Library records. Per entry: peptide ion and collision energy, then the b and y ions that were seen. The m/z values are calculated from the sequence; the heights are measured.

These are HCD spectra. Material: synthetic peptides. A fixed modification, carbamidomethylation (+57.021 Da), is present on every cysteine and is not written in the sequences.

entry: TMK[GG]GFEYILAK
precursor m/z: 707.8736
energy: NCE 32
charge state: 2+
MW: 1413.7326
147.113[25] <y1>
218.150[32] <y2>
233.095[9] <b2>
331.234[31] <y3>
444.318[12] <y4>
475.233[48] <b3>
532.255[2] <b4>
591.830[45] <y9^2>
607.381[14] <y5>
657.350[15] <y10^2>
736.424[15] <y6>
883.492[18] <y7>
940.514[100] <y8>
971.429[6] <b7>
1084.513[9] <b8>
1182.652[43] <y9>

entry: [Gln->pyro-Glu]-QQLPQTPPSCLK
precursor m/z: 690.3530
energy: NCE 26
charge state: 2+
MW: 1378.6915
147.113[5] <y1>
240.098[9] <b2>
260.197[2] <y2>
353.182[9] <b3>
420.228[2] <y3>
450.235[2] <b4>
507.260[2] <y4>
514.266[100] <y9^2>
570.808[6] <y10^2>
578.293[3] <b5>
604.312[6] <y5>
679.341[13] <b6>
701.365[93] <y6>
802.413[27] <y7>
930.471[3] <y8>
1027.524[22] <y9>

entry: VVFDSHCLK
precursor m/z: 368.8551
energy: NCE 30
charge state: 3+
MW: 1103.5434
147.113[30] <y1>
199.144[19] <b2>
260.197[8] <y2>
279.147[15] <y4^2>
322.663[39] <y5^2>
380.176[25] <y6^2>
420.228[58] <y3>
453.711[50] <y7^2>
503.245[3] <y8^2>
557.286[29] <y4>
644.318[70] <y5>
759.345[100] <y6>
906.414[30] <y7>

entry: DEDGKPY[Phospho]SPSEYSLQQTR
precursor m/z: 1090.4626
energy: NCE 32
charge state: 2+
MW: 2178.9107
175.119[7] <y1>
245.077[20] <b2>
276.167[6] <y2>
360.104[19] <b3>
404.225[12] <y3>
417.125[25] <b4>
532.284[15] <y4>
545.220[21] <b5>
604.799[1] <y10^2>
642.273[6] <b6>
645.368[10] <y5>
648.315[2] <y11^2>
732.400[22] <y6>
818.356[76] <y13^2>
882.404[23] <y14^2>
885.303[8] <b7>
895.463[25] <y7>
910.914[54] <y15^2>
968.428[18] <y16^2>
972.335[11] <b8>
1032.949[10] <y17^2>
1111.538[6] <y9>
1156.419[2] <b10>
1208.591[70] <y10>
1285.462[3] <b11>
1295.623[33] <y11>
1635.705[100] <y13>

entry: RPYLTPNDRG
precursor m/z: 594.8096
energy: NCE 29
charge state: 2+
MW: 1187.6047
232.140[100] <y2>
254.161[9] <b2>
347.167[4] <y3>
417.224[4] <b3>
516.759[11] <y9^2>
530.309[11] <b4>
557.294[48] <b9^2>
558.263[16] <y5>
631.356[48] <b5>
659.311[12] <y6>
772.395[9] <y7>
842.452[8] <b7>
935.458[12] <y8>
957.479[72] <b8>
1032.511[80] <y9>

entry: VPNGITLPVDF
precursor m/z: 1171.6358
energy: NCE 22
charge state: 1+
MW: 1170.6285
477.234[14] <y4>
481.277[11] <b5>
582.325[9] <b6>
590.318[5] <y5>
691.366[4] <y6>
695.409[100] <b7>
792.461[2] <b8>
861.472[2] <y8>
891.530[13] <b9>
975.515[2] <y9>
1006.557[15] <b10>
1072.567[3] <y10>

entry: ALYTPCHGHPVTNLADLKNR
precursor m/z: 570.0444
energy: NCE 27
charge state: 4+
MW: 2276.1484
175.119[2] <y1>
185.128[17] <b2>
265.674[8] <y4^2>
289.162[2] <y2>
323.188[1] <y5^2>
348.192[6] <b3>
358.706[2] <y6^2>
414.238[6] <y11^3>
417.257[3] <y3>
449.239[4] <b4>
522.793[3] <y9^2>
524.618[3] <y14^3>
530.341[6] <y4>
577.962[6] <y15^3>
610.313[100] <y16^3>
620.854[16] <y11^2>
643.995[36] <y17^3>
645.368[8] <y5>
698.350[47] <y18^3>
716.405[8] <y6>
717.894[6] <y13^2>
724.841[4] <b13^2>
781.383[2] <b14^2>
786.424[8] <y14^2>
829.489[2] <y7>
843.382[1] <b7>
866.439[2] <y15^2>
874.415[3] <b16^2>
914.965[24] <y16^2>
943.532[3] <y8>
1044.580[6] <y9>
1240.701[2] <y11>